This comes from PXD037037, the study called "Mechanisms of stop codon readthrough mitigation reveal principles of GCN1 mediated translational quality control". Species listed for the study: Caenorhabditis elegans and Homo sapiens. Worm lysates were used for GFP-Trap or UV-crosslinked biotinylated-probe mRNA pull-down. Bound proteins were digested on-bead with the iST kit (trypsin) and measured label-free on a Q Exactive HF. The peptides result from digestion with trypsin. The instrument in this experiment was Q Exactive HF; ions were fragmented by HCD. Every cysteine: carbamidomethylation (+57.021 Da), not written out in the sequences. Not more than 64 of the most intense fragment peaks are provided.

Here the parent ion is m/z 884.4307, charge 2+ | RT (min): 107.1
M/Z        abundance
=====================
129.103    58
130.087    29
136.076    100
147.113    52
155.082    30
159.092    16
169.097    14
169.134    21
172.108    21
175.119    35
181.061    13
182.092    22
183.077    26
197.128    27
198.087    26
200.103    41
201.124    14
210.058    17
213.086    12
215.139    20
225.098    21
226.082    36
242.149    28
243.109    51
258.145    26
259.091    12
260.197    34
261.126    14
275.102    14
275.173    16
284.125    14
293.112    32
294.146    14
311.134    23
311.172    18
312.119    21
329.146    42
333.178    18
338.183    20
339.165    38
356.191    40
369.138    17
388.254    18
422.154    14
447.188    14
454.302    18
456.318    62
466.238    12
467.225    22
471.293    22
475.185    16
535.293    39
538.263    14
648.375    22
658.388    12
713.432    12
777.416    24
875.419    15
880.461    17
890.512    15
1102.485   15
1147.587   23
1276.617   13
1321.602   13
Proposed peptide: QAEYEEQIEIM[Oxidation]LQK
How sure: very strong, 99%
Mods: oxidation on M11; Formula: C76H122N18O28S; Monoisotopic mass: 1766.8397 Da; Intensity explained: 43%; Bond coverage: 10 of 13; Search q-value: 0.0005; Protein match: Paramyosin (unc-15, P10567); Residues the ladder does not order: Q1-A2, Y4-E5, E6-Q7
Fragment ions: {"y1": 147.113, "y2": 275.173, "y3": 388.254, "y4": 535.293, "y5": 648.375, "y6": 777.416, "y7": 890.512, "y9": 1147.587, "b2": 200.103, "b3": 329.146, "y1-18": 129.103, "y1-17": 130.087, "y2-17": 258.145, "y4-64": 471.293, "b2-18": 182.092, "b2-17": 183.077, "b3-18": 311.134, "b3-17": 312.119, "b4-17": 475.185, "a2": 172.108, "parent-18^2": 875.419, "int. EYE": 422.154, "imm(Y)": 136.076}